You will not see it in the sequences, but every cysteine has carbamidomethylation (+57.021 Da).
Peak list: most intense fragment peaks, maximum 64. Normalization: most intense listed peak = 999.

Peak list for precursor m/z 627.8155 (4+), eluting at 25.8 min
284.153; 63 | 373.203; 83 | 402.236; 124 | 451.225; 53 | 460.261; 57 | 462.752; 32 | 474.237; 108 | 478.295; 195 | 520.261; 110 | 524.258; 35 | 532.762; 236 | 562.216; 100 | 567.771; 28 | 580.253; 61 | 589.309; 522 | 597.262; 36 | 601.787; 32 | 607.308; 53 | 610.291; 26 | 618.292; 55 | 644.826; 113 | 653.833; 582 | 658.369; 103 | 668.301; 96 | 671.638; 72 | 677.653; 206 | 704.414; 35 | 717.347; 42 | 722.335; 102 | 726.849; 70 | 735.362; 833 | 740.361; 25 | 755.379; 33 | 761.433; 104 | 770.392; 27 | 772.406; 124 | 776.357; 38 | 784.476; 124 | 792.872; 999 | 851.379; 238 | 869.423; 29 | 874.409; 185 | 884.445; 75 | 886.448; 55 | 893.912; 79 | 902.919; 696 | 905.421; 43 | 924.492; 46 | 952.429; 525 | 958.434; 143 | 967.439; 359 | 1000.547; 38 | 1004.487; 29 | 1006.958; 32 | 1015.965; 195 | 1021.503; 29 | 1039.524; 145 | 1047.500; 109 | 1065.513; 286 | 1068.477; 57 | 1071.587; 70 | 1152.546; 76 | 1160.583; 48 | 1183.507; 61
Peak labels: 792.872: y12^2; 735.362: y11^2; 902.919: y14^2; 653.833: y10^2; 589.309: y9^2; 967.439: y15^2; 1065.513: y17^2; 532.762: y8^2; 677.653: y16^3; 1015.965: y16^2; 874.409: y13^2; 1039.524: b9; 958.434: y15-H2O^2; 644.826: y10-H2O^2; 520.261: b9^2; 1047.500: y8-NH3; 761.433: b7; 562.216: int(PEGYD); 893.912: y14-H2O^2; 884.445: y7-NH3; 726.849: y11-NH3^2; 451.225: y7^2; 1160.583: y9-NH3; 924.492: b8; 524.258: y8-NH3^2; 704.414: b6; 1006.958: y16-H2O^2; 601.787: b10^2; 462.752: b8^2; 1021.503: b9-H2O; 770.392: y6-NH3
Leading candidate: KIHVPEGYDYELYNRNDINR
Probability correct: 0.99
Chemical formula: C111H166N32O35; Precursor error: +5.4 ppm; Explained intensity: 69%; Backbone bonds with an ion: 11 of 19; Source protein: UDP-arabinopyranose mutase 2 (RGP2, Q9LFW1); Order not fixed by the main ion series: K1-H3, N14-R20
Likely co-fragmented peptide: TSLTEDFSPEK (2+, m/z 627.30): 607.308: y5; 722.335: y6; 851.379: y7; 952.429: y8; 1152.546: y10

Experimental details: Species sampled: Arabidopsis thaliana. Experimental condition: material: rosette leaf, StrepTactin affinity eluate. The peptides result from digestion with trypsin. These spectra were measured on Q Exactive.